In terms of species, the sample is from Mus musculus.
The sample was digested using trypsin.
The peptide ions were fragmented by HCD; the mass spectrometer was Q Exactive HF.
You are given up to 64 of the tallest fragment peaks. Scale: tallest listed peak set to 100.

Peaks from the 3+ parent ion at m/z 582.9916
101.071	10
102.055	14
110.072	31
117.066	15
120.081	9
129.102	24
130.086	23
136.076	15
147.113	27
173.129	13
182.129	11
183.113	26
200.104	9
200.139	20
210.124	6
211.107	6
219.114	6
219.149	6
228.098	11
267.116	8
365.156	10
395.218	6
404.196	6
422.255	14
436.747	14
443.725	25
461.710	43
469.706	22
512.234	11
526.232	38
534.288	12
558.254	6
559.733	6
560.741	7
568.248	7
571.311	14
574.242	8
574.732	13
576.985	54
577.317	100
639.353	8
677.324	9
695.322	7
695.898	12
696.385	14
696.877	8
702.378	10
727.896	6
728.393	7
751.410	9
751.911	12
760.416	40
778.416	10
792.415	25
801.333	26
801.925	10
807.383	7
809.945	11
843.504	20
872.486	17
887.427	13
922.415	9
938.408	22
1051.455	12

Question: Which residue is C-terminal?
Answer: K, that is, lysine.

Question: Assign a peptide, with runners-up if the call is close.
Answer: QVELYRN[Deamidated]GQRLLEK
Reliability: very high

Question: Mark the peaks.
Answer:
y1	147.113
y7	843.504
y7 2+	422.255
y10 2+	639.353
y11 2+	695.898
y12 2+	760.416
y13 2+	809.945
b6 2+	395.218
y1-H2O	129.102
y1-NH3	130.086
y12-H2O 2+	751.410
y12-NH3 2+	751.911
b2-H2O	210.124
b2-NH3	211.107
b7-NH3	887.427
b7-H2O 2+	443.725
b12-NH3 2+	727.896
b13-NH3 2+	792.415
a1	101.071
a2	200.139
prec-H2O 3+	576.985
prec-NH3 3+	577.317
immonium E	102.055
immonium Y	136.076
b12-NH3 2+ isotope	728.393